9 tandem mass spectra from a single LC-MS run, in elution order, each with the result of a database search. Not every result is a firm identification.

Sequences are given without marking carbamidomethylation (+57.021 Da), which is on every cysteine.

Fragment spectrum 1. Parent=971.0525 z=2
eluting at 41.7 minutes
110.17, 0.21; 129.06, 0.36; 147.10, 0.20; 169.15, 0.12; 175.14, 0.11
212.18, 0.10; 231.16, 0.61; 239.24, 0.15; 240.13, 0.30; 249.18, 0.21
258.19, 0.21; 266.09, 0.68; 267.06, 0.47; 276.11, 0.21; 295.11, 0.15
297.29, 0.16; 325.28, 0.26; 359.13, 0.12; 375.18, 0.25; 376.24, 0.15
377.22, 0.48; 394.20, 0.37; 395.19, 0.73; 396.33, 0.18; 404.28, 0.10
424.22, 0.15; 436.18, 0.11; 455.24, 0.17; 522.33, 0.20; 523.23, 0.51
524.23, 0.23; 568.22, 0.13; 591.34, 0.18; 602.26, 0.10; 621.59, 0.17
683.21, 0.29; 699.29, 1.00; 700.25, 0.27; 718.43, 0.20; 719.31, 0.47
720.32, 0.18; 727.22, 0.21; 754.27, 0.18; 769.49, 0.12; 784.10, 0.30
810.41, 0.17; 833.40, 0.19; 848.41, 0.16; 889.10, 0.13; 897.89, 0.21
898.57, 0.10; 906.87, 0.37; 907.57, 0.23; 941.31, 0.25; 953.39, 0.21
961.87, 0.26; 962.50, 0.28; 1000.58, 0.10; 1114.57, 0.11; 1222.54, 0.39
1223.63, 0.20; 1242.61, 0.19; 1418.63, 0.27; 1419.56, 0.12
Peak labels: 147.10 y(1) +K | 276.11 y(2) +E | 375.18 y(3) +V | 699.29 y(7) | 941.31 y(9) +NQ | 1222.54 y(12) +PAL | 1418.63 y(14) +PV | 906.87 y(17)++ +HQ[Deamidated]K | 266.09 b(2) +KH | 395.19 b(3) +Q[Deamidated] | 523.23 b(4) +K | 719.31 b(6) +PV | 1000.58 b(9) +PAL | 1114.57 b(10) +N | 1242.61 b(11) +Q | 784.10 b(15)++ | 833.40 b(16)++ +V | 129.06 y(1)-H2O | 810.41 y(8)-NH3 | 249.18 b(2)-NH3 | 377.22 b(3)-H2O | 602.26 y(6) or b(5)-H2O | 897.89 b(17)++ or y(17)-H2O++ | 961.87 prec-H2O++ | 396.33 b(3) isotope | 524.23 b(4) isotope | 700.25 y(7) isotope | 720.32 b(6) isotope | 1223.63 y(12) isotope | 1419.56 y(14) isotope
Best match: KHQ[Deamidated]KPVPALNQPGGIVEK
Chance of being right: 80%

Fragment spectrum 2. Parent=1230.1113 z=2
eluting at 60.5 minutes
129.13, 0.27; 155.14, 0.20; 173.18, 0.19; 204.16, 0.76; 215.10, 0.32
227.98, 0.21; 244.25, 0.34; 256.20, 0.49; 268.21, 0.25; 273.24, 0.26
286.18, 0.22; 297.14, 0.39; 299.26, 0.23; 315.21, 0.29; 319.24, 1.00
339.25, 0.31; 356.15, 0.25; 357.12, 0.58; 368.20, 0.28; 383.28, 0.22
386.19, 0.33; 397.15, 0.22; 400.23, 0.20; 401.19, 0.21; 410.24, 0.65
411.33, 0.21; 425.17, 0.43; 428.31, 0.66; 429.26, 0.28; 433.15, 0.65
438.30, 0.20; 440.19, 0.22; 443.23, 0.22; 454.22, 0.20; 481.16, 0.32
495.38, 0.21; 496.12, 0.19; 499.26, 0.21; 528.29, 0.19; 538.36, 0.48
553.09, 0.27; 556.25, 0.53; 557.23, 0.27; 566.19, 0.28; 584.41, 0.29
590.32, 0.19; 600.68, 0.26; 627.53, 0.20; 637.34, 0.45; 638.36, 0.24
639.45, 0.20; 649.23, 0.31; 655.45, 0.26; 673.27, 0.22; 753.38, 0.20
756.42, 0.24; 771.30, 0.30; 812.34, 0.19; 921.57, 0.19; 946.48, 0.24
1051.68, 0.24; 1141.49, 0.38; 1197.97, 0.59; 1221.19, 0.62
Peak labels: 204.16 y(2) +GK | 256.20 b(3) +AAL | 357.12 b(4) +T | 428.31 b(5) +A | 499.26 b(6) +A | 556.25 b(7) +G | 655.45 b(8) +V | 756.42 b(9) +T | 129.13 y(1)-H2O | 339.25 b(4)-H2O | 410.24 b(5)-H2O | 538.36 b(7)-H2O | 637.34 b(8)-H2O | 400.23 a(5) | 528.29 a(7) | 1221.19 prec-H2O++ | 411.33 b(5)-H2O isotope | 638.36 b(8)-H2O isotope
Best match: AALTAAGVTGTASVVKM[Dioxidation]SYTDNNGK
Chance of being right: 35%

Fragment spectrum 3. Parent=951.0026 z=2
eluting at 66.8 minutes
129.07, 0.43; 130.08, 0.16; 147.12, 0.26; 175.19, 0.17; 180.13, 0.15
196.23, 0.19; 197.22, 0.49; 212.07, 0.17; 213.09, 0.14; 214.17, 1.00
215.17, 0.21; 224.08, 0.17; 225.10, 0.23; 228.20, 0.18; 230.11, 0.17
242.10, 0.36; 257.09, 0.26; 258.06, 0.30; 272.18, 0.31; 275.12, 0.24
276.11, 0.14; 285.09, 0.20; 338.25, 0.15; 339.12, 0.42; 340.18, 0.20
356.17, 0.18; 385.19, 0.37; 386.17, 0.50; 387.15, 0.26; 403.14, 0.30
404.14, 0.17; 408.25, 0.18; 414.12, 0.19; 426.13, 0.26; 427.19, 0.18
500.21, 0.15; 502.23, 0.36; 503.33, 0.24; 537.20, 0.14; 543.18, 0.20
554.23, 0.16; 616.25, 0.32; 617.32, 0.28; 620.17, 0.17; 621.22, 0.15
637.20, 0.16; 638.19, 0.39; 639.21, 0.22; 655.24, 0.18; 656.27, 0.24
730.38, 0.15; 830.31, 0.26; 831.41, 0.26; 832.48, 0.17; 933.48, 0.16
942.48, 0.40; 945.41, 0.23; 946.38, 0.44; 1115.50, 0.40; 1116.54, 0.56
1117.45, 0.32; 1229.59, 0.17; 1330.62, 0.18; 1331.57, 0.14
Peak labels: 147.12 y(1) +K | 275.12 y(2) +Q | 403.14 y(3) +Q | 502.23 y(4) +V | 617.32 y(5) +N[Deamidated] | 730.38 y(6) +L | 831.41 y(7) +T | 946.38 y(8) +D | 1116.54 y(10) +GL | 1229.59 y(11) +L | 1330.62 y(12) +T | 830.31 y(15)++ +NSQ | 242.10 b(2) +QI | 356.17 b(3) +N | 129.07 y(1)-H2O | 257.09 y(2)-H2O | 258.06 y(2)-NH3 | 385.19 y(3)-H2O | 386.17 y(3)-NH3 | 224.08 b(2)-H2O | 225.10 b(2)-NH3 | 338.25 b(3)-H2O | 339.12 b(3)-NH3 | 426.13 b(4)-NH3 | 554.23 b(5)-NH3 | 655.24 b(6)-NH3 | 214.17 a(2) | 543.18 a(5) | 832.48 y(7) isotope | 1117.45 y(10) isotope | 1331.57 y(12) isotope
Best match: QINSQTLGLDTLN[Deamidated]VQQK
Chance of being right: 80%
Could also be: QINSQTLGLDTLNVQ[Deamidated]QK (confidence 15%)
Too few site-determining ions to place the modification firmly.

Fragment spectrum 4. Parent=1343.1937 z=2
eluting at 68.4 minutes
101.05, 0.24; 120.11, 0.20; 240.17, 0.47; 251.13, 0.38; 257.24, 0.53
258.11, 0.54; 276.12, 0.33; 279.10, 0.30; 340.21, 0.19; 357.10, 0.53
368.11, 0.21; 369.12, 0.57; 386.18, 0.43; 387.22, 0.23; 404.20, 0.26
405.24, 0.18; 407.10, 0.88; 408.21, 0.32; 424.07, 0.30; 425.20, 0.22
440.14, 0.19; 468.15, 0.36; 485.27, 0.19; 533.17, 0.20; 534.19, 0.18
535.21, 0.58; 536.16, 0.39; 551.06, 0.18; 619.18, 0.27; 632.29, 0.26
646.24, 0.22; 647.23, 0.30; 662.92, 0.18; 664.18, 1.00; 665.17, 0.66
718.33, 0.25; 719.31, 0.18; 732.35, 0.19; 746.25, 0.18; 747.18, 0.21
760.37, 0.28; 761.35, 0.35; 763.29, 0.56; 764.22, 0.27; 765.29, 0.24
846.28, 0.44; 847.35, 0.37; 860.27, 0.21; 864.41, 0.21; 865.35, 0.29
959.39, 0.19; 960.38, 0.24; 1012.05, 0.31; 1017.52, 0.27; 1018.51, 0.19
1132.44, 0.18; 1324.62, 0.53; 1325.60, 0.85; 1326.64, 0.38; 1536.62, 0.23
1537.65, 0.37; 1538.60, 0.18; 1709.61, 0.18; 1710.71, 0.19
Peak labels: 760.37 y(7) | 1017.52 y(9) +TR | 1324.62 y(12) +GLH | 662.92 y(12)++ | 279.10 b(2) +MF | 407.10 b(3) +Q | 535.21 b(4) +Q | 664.18 b(5) +E | 763.29 b(6) +V | 864.41 b(7) +T | 646.24 b(5)-H2O | 647.23 b(5)-NH3 | 746.25 b(6)-NH3 | 846.28 b(7)-H2O | 959.39 b(8)-H2O | 960.38 b(8)-NH3 | 1132.44 b(10)-NH3 | 251.13 a(2) | 1012.05 b(18)++ or y(19)++ | 120.11 immonium F | 408.21 b(3) isotope | 764.22 b(6) isotope | 1018.51 y(9) isotope
Best match: MFQQEVTITAPN[Deamidated]GLHTRPAAQFVK
Chance of being right: 90%
Order taken from the database: M1-F2, I8-N12, G13-H15, T16-R17, P18-K24

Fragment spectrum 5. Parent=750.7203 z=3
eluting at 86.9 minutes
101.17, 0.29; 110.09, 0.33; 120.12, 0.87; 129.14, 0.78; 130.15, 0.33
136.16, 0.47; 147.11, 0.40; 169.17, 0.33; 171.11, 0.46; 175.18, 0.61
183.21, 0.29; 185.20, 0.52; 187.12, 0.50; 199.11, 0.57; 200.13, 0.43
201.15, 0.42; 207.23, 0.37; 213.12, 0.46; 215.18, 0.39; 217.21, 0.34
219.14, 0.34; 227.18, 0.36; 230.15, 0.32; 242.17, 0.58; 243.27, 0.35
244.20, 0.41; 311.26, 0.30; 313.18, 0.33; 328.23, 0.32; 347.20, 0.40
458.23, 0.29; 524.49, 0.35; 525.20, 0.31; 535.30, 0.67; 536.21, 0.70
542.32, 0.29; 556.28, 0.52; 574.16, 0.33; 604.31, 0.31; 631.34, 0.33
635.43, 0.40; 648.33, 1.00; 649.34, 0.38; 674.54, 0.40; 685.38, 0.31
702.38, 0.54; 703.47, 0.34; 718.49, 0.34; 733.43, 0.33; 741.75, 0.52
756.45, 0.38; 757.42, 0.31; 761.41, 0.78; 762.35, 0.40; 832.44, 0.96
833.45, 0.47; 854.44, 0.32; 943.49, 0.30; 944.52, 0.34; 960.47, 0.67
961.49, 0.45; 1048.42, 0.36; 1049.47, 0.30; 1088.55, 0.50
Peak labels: 175.18 y(1) +R | 535.30 y(4) +TQM | 648.33 y(5) +I | 761.41 y(6) +I | 832.44 y(7) +A | 960.47 y(8) +Q | 1088.55 y(9) +Q | 219.14 b(2) +AM[Oxidation] | 347.20 b(3) +K | 702.38 b(6) +PEE | 1048.42 b(9) +FAQ | 525.20 b(9)++ | 101.17 b(2)-H2O++ | 120.12 immonium F | 649.34 y(5) isotope | 762.35 y(6) isotope | 833.45 y(7) isotope | 961.49 y(8) isotope | 1049.47 b(9) isotope
Best match: AM[Oxidation]KPEEFAQIQQAIITQMR selected as M+1
Chance of being right: 99%
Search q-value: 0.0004
Order taken from the database: A1-M2, P4-E6, F7-Q9, T16-M18

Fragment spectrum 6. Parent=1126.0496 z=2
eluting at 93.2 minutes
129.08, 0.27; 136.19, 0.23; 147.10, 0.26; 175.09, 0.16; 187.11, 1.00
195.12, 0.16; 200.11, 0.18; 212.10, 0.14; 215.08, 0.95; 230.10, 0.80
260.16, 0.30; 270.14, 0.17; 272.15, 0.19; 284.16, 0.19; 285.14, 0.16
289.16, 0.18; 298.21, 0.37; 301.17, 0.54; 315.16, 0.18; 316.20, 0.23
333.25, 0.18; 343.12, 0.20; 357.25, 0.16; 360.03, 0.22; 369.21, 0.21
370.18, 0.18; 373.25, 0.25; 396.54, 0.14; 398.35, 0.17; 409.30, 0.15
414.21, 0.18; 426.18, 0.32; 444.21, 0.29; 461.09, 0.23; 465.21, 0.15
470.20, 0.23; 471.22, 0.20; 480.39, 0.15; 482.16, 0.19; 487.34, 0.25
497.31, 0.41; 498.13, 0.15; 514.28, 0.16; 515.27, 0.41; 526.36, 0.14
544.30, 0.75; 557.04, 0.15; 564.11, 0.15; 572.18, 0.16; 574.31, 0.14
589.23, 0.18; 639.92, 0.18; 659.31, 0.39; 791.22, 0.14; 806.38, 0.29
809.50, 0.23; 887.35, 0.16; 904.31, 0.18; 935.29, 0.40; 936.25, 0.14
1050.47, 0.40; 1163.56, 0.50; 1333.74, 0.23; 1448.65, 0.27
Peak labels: 147.10 y(1) +K | 260.16 y(2) +L | 373.25 y(3) +L | 487.34 y(4) +N | 544.30 y(5) +G | 659.31 y(6) +D | 806.38 y(7) +F | 935.29 y(8) +E | 1050.47 y(9) +D | 1163.56 y(10) +L | 1333.74 y(12) +GI | 1448.65 y(13) +N[Deamidated] | 904.31 y(16)++ +ACQ | 215.08 b(2) +TI | 316.20 b(3) +T | 444.21 b(4) +Q | 515.27 b(5) +A | 129.08 y(1)-H2O | 470.20 y(4)-NH3 | 526.36 y(5)-H2O | 298.21 b(3)-H2O | 426.18 b(4)-H2O | 497.31 b(5)-H2O | 187.11 a(2) | 936.25 y(8) isotope
Best match: TITQACQN[Deamidated]GILDEFDGNLLK
Chance of being right: 98%
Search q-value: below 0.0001
Order taken from the database: T1-I2, C6-Q7, G9-I10

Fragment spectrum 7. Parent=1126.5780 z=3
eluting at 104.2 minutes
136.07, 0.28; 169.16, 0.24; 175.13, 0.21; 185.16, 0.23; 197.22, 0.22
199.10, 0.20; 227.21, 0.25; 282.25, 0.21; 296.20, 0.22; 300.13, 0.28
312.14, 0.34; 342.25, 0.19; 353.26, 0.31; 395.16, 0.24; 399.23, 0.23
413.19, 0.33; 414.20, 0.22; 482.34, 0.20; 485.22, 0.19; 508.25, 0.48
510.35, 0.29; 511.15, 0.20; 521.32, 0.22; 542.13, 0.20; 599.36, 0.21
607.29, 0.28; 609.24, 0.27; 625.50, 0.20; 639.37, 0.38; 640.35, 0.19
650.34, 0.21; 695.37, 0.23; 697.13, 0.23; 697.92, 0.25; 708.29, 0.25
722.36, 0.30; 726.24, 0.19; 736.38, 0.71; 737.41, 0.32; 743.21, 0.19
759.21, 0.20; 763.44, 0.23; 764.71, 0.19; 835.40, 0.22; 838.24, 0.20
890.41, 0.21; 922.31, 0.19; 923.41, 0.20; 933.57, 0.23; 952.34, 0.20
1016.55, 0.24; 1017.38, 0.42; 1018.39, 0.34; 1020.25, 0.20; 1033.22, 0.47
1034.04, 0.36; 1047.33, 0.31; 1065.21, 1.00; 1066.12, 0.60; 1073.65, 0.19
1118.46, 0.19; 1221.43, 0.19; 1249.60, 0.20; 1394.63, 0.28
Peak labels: 175.13 y(1) +R | 197.22 y(3)++ +M[Oxidation]A | 521.32 y(4) +Q | 650.34 y(5) +E | 763.44 y(6) +L | 599.36 y(10)++ | 1016.55 y(18)++ | 1065.21 y(19)++ +P | 199.10 b(2) +PT | 300.13 b(3) +T | 510.35 b(5) +PL | 607.29 b(6) +P | 922.31 b(9) +SLD | 1249.60 b(12) +LLT | 625.50 b(12)++ | 722.36 b(14)++ +PP | 282.25 b(3)-H2O
Best match: PTTPLPSLDLLTPPPSEVEPVDTFALEQM[Oxidation]AR
Chance of being right: 98%
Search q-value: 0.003
Order taken from the database: P1-T2, P4-L5, S7-D9, L10-T12, P15-V21, D22-A25, M29-A30

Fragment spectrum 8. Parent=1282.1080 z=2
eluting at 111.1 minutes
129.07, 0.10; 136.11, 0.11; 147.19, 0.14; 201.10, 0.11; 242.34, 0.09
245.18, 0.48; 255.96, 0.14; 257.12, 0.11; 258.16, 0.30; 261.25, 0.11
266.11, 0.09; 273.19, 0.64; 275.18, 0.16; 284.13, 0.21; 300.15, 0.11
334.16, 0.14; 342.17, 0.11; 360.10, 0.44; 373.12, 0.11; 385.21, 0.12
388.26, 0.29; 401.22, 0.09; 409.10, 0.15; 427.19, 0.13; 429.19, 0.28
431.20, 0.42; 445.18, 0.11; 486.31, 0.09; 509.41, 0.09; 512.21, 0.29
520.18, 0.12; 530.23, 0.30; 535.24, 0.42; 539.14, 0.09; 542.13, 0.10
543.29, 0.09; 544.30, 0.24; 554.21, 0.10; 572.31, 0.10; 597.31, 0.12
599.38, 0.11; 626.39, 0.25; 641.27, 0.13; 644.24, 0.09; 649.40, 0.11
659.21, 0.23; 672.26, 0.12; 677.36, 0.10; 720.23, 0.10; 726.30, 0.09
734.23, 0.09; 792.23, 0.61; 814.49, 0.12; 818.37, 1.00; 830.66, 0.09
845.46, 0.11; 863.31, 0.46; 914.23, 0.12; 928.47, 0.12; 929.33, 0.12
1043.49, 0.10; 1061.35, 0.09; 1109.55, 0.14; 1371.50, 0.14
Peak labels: 147.19 y(1) +K | 275.18 y(2) +Q | 388.26 y(3) +I | 535.24 y(4) +F | 818.37 y(6) +PW | 1109.55 y(8) +YQ | 1371.50 y(10) +FD | 273.19 b(2) +[Delta:H(2)C(2)]-VF | 360.10 b(3) +S | 677.36 b(6) +STE | 792.23 b(7) +D | 863.31 b(8) +A | 129.07 y(1)-H2O | 258.16 y(2)-NH3 | 928.47 y(7)-H2O | 342.17 b(3)-H2O | 429.19 b(4)-H2O | 530.23 b(5)-H2O | 659.21 b(6)-H2O | 1061.35 b(10)-H2O | 245.18 a(2) | 520.18 a(5) | 649.40 a(6) | 136.11 immonium Y
Best match: [Delta:H(2)C(2)]-VFSSTEDAESIFDYQPWFIQK
Chance of being right: 90%
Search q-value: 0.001
Order taken from the database: V1-F2, S4-E6, E9-I11, F12-D13, Y14-Q15, P16-W17

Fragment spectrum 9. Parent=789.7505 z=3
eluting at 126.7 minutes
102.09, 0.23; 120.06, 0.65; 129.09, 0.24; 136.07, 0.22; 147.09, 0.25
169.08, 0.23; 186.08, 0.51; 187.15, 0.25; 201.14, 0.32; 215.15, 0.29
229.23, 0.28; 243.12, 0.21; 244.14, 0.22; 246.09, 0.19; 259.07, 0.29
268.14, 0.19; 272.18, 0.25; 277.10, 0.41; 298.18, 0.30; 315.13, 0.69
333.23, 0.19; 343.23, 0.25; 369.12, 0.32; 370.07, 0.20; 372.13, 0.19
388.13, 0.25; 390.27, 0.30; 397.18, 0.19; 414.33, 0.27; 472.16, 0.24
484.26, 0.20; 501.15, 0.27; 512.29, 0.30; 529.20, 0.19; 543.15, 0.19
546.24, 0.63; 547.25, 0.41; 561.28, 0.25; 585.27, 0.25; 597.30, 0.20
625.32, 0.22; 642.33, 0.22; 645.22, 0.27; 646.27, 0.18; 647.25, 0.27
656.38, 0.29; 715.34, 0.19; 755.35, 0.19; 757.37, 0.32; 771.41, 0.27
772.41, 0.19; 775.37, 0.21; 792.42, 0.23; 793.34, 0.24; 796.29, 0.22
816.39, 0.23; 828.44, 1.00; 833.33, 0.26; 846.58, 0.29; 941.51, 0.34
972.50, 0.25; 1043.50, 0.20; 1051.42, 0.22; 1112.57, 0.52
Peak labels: no assignments
Best match: not identified

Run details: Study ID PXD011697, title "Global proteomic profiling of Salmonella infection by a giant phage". Origin (species): Salmonella phage SPN3US. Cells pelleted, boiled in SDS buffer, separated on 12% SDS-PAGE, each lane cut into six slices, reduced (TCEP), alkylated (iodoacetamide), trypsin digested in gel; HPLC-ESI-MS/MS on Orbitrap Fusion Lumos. The sample: material: cells; medium: M9CA medium with glucose. Protein cleavage by trypsin. MS used: Orbitrap Fusion Lumos. Fragment tolerance: 0.5 m/z.